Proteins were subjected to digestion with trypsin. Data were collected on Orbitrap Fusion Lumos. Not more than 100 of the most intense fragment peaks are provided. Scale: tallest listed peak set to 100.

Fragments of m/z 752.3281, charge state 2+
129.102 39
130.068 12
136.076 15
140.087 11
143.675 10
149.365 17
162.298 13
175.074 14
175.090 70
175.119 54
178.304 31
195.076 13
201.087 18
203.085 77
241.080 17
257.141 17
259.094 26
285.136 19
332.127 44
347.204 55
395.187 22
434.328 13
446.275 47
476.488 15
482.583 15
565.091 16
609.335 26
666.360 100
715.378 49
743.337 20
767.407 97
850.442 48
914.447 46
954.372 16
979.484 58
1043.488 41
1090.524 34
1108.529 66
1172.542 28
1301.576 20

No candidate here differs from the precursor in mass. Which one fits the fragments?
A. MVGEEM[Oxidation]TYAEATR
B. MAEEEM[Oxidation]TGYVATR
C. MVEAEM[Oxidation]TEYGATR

B
b and y ion matches: 2 for A, 12 for B and 2 for C.

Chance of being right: 99%
Peak annotations: imm. Y 136.076, a_2 175.090, y_1 175.119, internal AE 201.087, b_2 203.085, internal EE 259.094, b_3 332.127, y_3 347.204, y_4 446.275, y_5 609.335, y_6 666.360, y_7 767.407, y_8-CH4SO 850.442, y_8 914.447, y_9-CH4SO 979.484, y_9 1043.488, y_10-CH4SO 1108.529, y_10 1172.542, y_11 1301.576